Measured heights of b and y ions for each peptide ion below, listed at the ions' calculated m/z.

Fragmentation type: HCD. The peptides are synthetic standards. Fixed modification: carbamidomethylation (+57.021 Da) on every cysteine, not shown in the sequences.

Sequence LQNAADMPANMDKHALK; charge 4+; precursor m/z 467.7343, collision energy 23
147.1128 -> I=4 "y1"
242.1499 -> I=4 "b2"
260.1969 -> I=2 "y2"
331.2340 -> I=1 "y3"
356.1928 -> I=3 "b3"
375.5342 -> I=20 "y10(3+)"
419.2144 -> I=2 "y11(3+)"
427.2299 -> I=12 "b4"
478.7527 -> I=4 "y8(2+)"
481.2357 -> I=2 "y13(3+)"
498.2671 -> I=3 "b5"
514.2713 -> I=8 "y9(2+)"
562.7977 -> I=100 "y10(2+)"
613.2940 -> I=29 "b6"
628.3179 -> I=10 "y11(2+)"
685.8314 -> I=16 "y12(2+)"
711.4148 -> I=2 "y6"
721.3500 -> I=3 "y13(2+)"
744.3345 -> I=2 "b7"
842.4553 -> I=1 "y7"
956.4982 -> I=2 "y8"

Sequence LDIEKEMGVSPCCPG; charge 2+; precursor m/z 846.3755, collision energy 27
173.0921 -> I=76 "y2"
229.1183 -> I=4 "b2"
333.1227 -> I=43 "y3"
342.2024 -> I=4 "b3"
471.2449 -> I=7 "b4"
493.1534 -> I=7 "y4"
551.7761 -> I=1 "b10(2+)"
590.2061 -> I=82 "y5"
599.3399 -> I=4 "b5"
677.2382 -> I=100 "y6"
680.3178 -> I=1 "b12(2+)"
728.3825 -> I=13 "b6"
732.3200 -> I=2 "y13(2+)"
760.3331 -> I=3 "b13(2+)"
776.3066 -> I=3 "y7"
833.3281 -> I=10 "y8"
859.4230 -> I=20 "b7"
916.4445 -> I=9 "b8"
964.3685 -> I=5 "y9"
1015.5129 -> I=85 "b9"
1093.4111 -> I=1 "y10"
1102.5449 -> I=51 "b10"
1199.5977 -> I=1 "b11"
1221.5061 -> I=3 "y11"
1350.5487 -> I=2 "y12"
1359.6283 -> I=12 "b12"
1519.6589 -> I=19 "b13"

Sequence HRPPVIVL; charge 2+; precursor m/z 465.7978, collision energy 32
132.1019 -> I=13 "y1"
231.1703 -> I=19 "y2"
244.6400 -> I=7 "b4(2+)"
294.1673 -> I=54 "b2"
294.1743 -> I=54 "b5(2+)"
350.7163 -> I=50 "b6(2+)"
400.2505 -> I=11 "b7(2+)"
540.3755 -> I=1 "y5"
587.3412 -> I=69 "b5"
637.4283 -> I=8 "y6"
700.4253 -> I=100 "b6"
793.5294 -> I=3 "y7"
799.4937 -> I=12 "b7"

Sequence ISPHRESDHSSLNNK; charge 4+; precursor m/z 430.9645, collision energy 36
147.1128 -> I=81 "y1"
201.1234 -> I=94 "b2"
261.1557 -> I=79 "y2"
375.1987 -> I=68 "y3"
400.2065 -> I=20 "y7(2+)"
475.2273 -> I=22 "y12(3+)"
488.2827 -> I=39 "y4"
501.2360 -> I=5 "y9(2+)"
507.5782 -> I=32 "y13(3+)"
536.5889 -> I=7 "y14(3+)"
565.7573 -> I=6 "y10(2+)"
573.7679 -> I=30 "b10(2+)"
575.3148 -> I=63 "y5"
617.2840 -> I=16 "b11(2+)"
662.3468 -> I=100 "y6"
712.3373 -> I=28 "y12(2+)"
799.4057 -> I=23 "y7"

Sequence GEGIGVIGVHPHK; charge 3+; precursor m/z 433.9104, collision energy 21
147.1128 -> I=4 "y1"
187.0713 -> I=27 "b2"
191.1159 -> I=1 "y3(2+)"
244.0928 -> I=9 "b3"
284.1717 -> I=1 "y2"
337.6903 -> I=2 "y6(2+)"
357.1768 -> I=4 "b4"
381.2245 -> I=7 "y3"
394.2323 -> I=12 "y7(2+)"
443.7665 -> I=3 "y8(2+)"
472.2773 -> I=73 "y9(2+)"
518.2834 -> I=4 "y4"
528.8193 -> I=9 "y10(2+)"
557.3300 -> I=100 "y11(2+)"
617.3518 -> I=1 "y5"
674.3733 -> I=12 "y6"
787.4573 -> I=10 "y7"
943.5472 -> I=2 "y9"

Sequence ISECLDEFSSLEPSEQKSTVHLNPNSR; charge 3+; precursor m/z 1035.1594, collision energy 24
175.1190 -> I=5 "y1"
201.1234 -> I=8 "b2"
419.2199 -> I=4 "y7(2+)"
468.7541 -> I=2 "y8(2+)"
473.2467 -> I=16 "y4"
490.1966 -> I=20 "b4"
562.7940 -> I=3 "y10(2+)"
587.2896 -> I=15 "y5"
603.2807 -> I=8 "b5"
626.8415 -> I=4 "y11(2+)"
690.8707 -> I=5 "y12(2+)"
700.3737 -> I=7 "y6"
718.3076 -> I=8 "b6"
837.4326 -> I=19 "y7"
847.4344 -> I=100 "y15(2+)"
911.9557 -> I=30 "y16(2+)"
936.5010 -> I=3 "y8"
994.4186 -> I=11 "b8"
1012.0138 -> I=34 "y18(2+)"
1037.5487 -> I=7 "y9"
1055.5298 -> I=60 "y19(2+)"
1124.5807 -> I=10 "y10"
1129.0640 -> I=50 "y20(2+)"
1193.5853 -> I=30 "y21(2+)"
1202.5522 -> I=4 "b21(2+)"
1251.0988 -> I=60 "y22(2+)"
1281.5668 -> I=3 "b11"
1307.6409 -> I=24 "y23(2+)"
1387.6561 -> I=18 "y24(2+)"
1410.6094 -> I=6 "b12"
1452.1775 -> I=6 "y25(2+)"
1495.6935 -> I=9 "y26(2+)"
1693.8616 -> I=3 "y15"

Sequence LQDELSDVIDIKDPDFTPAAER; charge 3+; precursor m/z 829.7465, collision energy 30
175.1190 -> I=34 "y1"
242.1499 -> I=90 "b2"
357.1768 -> I=28 "b3"
486.2195 -> I=25 "b4"
543.2885 -> I=28 "y5"
623.8068 -> I=14 "y11(2+)"
644.3362 -> I=34 "y6"
680.3488 -> I=18 "y12(2+)"
737.8622 -> I=32 "y13(2+)"
791.4039 -> I=31 "b14(2+)"
791.4046 -> I=31 "y7"
794.4043 -> I=20 "y14(2+)"
843.9385 -> I=26 "y15(2+)"
944.9680 -> I=30 "y17(2+)"
1001.5100 -> I=38 "y18(2+)"
1003.4843 -> I=100 "y9"
1066.0314 -> I=21 "y19(2+)"
1118.5112 -> I=59 "y10"
1123.5448 -> I=98 "y20(2+)"
1246.6062 -> I=23 "y11"

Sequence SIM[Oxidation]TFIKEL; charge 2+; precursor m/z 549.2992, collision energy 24
132.1019 -> I=100 "y1"
201.1234 -> I=47 "b2"
389.2395 -> I=34 "y3"
449.2411 -> I=64 "y7(2+)"
502.3235 -> I=25 "y4"
596.2748 -> I=21 "b5"
649.3920 -> I=20 "y5"
750.4396 -> I=53 "y6"
897.4750 -> I=84 "y7"

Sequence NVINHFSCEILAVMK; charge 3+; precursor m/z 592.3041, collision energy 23
147.1128 -> I=2 "y1"
214.1186 -> I=21 "b2"
278.1533 -> I=3 "y2"
281.1751 -> I=1 "y5(2+)"
327.2027 -> I=2 "b3"
337.7171 -> I=1 "y6(2+)"
377.2217 -> I=2 "y3"
406.7061 -> I=1 "b7(2+)"
448.2588 -> I=5 "y4"
482.2537 -> I=2 "y8(2+)"
551.2427 -> I=4 "b9(2+)"
561.3429 -> I=11 "y5"
607.7848 -> I=2 "b10(2+)"
664.3268 -> I=1 "b11(2+)"
667.8334 -> I=4 "y11(2+)"
674.4269 -> I=6 "y6"
699.8453 -> I=1 "b12(2+)"
724.8549 -> I=11 "y12(2+)"
781.3969 -> I=100 "y13(2+)"
803.4695 -> I=5 "y7"
812.4050 -> I=1 "b7"
830.9311 -> I=4 "y14(2+)"
963.5002 -> I=2 "y8"
1050.5322 -> I=3 "y9"
1101.4781 -> I=3 "b9"

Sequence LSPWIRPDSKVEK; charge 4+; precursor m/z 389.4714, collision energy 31
147.1128 -> I=57 "y1"
201.1234 -> I=30 "b2"
252.1630 -> I=1 "y4(2+)"
268.1483 -> I=1 "y7(3+)"
276.1554 -> I=14 "y2"
295.6790 -> I=18 "y5(2+)"
375.2238 -> I=15 "y3"
419.9032 -> I=3 "y10(3+)"
452.2541 -> I=59 "y11(3+)"
479.7694 -> I=7 "y8(2+)"
481.2648 -> I=3 "y12(3+)"
483.2638 -> I=5 "b8(2+)"
503.3188 -> I=2 "y4"
536.3115 -> I=52 "y9(2+)"
590.3508 -> I=9 "y5"
629.3511 -> I=100 "y10(2+)"
677.8775 -> I=6 "y11(2+)"
802.4305 -> I=6 "y7"

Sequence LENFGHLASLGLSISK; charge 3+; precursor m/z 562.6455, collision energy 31
147.1128 -> I=19 "y1"
234.1448 -> I=18 "y2"
243.1339 -> I=43 "b2"
347.2289 -> I=6 "y3"
349.6665 -> I=7 "b6(2+)"
357.1768 -> I=4 "b3"
434.2609 -> I=14 "y4"
485.2431 -> I=4 "b9(2+)"
591.8457 -> I=13 "y12(2+)"
604.3665 -> I=34 "y6"
670.3539 -> I=7 "b13(2+)"
698.3256 -> I=11 "b6"
722.4014 -> I=100 "y14(2+)"
770.4119 -> I=5 "b15(2+)"
786.9227 -> I=52 "y15(2+)"
804.4825 -> I=17 "y8"
875.5197 -> I=27 "y9"
969.4789 -> I=7 "b9"
988.6037 -> I=16 "y10"

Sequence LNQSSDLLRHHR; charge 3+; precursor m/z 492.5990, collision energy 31
175.1190 -> I=28 "y1"
228.1343 -> I=21 "b2"
356.1928 -> I=5 "b3"
359.7146 -> I=2 "y5(2+)"
416.2567 -> I=30 "y6(2+)"
443.2249 -> I=8 "b4"
449.2368 -> I=8 "y3"
473.7701 -> I=8 "y7(2+)"
517.2861 -> I=33 "y8(2+)"
560.8021 -> I=87 "y9(2+)"
624.8314 -> I=99 "y10(2+)"
681.8529 -> I=100 "y11(2+)"
758.3679 -> I=5 "b7"

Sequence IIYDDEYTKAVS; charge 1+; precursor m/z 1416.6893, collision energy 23
404.2504 -> I=57 "y4"
505.2980 -> I=63 "y5"
668.3614 -> I=62 "y6"
749.3352 -> I=48 "b6"
797.4039 -> I=32 "y7"
912.3986 -> I=97 "b7"
1013.4462 -> I=75 "b8"
1141.5411 -> I=76 "b9"
1212.5782 -> I=88 "b10"
1311.6467 -> I=100 "b11"

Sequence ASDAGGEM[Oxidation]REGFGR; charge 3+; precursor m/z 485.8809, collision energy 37
159.0764 -> I=99 "b2"
175.1190 -> I=82 "y1"
274.1034 -> I=37 "b3"
361.1906 -> I=19 "y6(2+)"
434.7083 -> I=18 "y7(2+)"
436.2303 -> I=51 "y4"
527.7404 -> I=29 "y9(2+)"
556.2511 -> I=100 "y10(2+)"
565.2729 -> I=41 "y5"
591.7697 -> I=76 "y11(2+)"
649.2831 -> I=46 "y12(2+)"
692.7991 -> I=27 "y13(2+)"